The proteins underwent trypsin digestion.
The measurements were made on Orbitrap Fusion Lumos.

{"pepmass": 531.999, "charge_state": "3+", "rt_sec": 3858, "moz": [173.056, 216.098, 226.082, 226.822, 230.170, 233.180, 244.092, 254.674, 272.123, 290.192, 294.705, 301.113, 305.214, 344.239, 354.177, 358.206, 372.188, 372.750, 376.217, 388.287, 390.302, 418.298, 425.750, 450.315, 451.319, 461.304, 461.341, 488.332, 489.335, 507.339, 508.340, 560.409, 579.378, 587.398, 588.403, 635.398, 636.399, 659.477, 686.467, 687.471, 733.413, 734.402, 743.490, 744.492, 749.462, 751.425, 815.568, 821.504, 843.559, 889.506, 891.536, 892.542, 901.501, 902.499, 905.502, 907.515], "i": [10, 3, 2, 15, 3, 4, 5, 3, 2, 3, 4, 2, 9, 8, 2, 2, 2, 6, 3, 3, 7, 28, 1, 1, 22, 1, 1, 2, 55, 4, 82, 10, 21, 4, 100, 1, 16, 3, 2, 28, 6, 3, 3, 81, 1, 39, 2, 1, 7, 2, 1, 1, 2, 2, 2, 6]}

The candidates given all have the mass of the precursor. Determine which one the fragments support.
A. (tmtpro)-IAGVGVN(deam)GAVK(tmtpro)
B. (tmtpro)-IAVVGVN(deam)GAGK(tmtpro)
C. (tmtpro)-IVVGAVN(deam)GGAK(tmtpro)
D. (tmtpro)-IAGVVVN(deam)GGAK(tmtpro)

Answer: B
The number of matched b and y ions is 4 for A, 16 for B, 10 for C and 11 for D.

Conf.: near certain
Explained peaks:
451.319,y1
508.340,y2
254.674,y2^2
579.378,y3
290.192,y3^2
636.399,y4
751.425,y5
376.217,y5^2
425.750,y6^2
907.515,y7
418.298,b1
489.335,b2
588.403,b3
687.471,b4
744.492,b5
843.559,b6
734.402,y5-17
390.302,a1
461.341,a2
560.409,a3
659.477,a4
815.568,a6
173.056,int(N(deam)G)
244.092,int(N(deam)GA)
272.123,int(GVN(deam))
301.113,int(N(deam)GAG)
305.214,cleaved tag